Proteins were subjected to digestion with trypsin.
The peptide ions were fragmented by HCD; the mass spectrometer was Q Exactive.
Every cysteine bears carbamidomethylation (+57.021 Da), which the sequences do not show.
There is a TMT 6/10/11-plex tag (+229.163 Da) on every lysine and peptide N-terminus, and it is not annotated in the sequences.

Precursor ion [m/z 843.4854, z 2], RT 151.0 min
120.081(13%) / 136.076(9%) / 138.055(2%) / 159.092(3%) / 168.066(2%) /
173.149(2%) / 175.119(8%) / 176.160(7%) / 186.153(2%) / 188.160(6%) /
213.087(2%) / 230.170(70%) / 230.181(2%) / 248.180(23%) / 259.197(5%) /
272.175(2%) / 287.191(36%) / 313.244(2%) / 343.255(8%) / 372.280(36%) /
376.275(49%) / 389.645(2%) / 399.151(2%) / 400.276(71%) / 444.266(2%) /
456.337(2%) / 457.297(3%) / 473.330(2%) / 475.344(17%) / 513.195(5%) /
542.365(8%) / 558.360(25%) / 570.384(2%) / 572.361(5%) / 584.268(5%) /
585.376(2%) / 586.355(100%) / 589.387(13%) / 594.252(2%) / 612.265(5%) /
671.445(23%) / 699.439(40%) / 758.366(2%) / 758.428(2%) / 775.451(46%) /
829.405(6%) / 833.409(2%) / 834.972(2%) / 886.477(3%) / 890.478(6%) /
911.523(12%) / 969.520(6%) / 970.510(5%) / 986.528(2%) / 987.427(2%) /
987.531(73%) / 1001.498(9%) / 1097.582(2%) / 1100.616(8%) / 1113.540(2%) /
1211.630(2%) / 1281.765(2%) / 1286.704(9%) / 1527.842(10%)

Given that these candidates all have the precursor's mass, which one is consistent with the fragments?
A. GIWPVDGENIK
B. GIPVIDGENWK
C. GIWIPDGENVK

Select C (GIWIPDGENVK). Matched b and y ions: 6 for A, 4 for B and 15 for C.

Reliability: 99%
Peaks accounted for: Imm-W 159.092, internal PD 213.087, whole tag 230.170, a1 259.197, b1 287.191, a2 372.280, y1 376.275, internal PDGE 399.151, b2 400.276, y2 475.344, internal PDGEN 513.195, a3 558.360, y3-NH3 572.361, b3 586.355, y3 589.387, internal PDGENV 612.265, a4 671.445, b4 699.439, y5-NH3 758.428, y5 775.451, precursor-NH3++ 834.972, y6 890.478, b6 911.523, y7-H2O 969.520, y7-NH3 970.510, y7 987.531, b8 1097.582, y8 1100.616, b9 1211.630, y9 1286.704